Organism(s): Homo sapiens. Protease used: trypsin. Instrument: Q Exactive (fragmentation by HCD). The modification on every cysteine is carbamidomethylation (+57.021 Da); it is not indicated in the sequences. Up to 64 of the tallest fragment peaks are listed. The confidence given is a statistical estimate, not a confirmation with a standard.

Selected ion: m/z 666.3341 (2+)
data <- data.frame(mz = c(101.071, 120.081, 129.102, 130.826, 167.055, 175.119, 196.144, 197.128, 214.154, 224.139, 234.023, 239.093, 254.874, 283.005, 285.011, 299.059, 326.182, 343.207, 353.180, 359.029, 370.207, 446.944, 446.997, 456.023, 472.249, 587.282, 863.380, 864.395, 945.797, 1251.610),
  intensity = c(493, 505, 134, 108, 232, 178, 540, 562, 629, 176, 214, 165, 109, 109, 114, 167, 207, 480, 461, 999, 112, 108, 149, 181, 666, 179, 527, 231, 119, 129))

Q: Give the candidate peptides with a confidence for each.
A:
  QIQVFEDEPAR (prob. 99%)

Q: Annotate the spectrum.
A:
  472.249 y4
  214.154 a2
  863.380 y7
  120.081 imm F
  101.071 a1
  343.207 y3
  353.180 b3-NH3
  326.182 y3-NH3
  587.282 y5
  175.119 y1
  224.139 b2-H2O
  370.207 b3

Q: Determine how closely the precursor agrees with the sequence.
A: Referenced to the computed m/z of 666.3331, the error is +1.4 ppm.

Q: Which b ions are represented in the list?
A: b3.

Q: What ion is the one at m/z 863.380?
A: Peak m/z 863.380 -> y7: the last 7 residues (FEDEPAR), charge 1+.

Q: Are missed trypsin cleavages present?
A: The peptide contains none.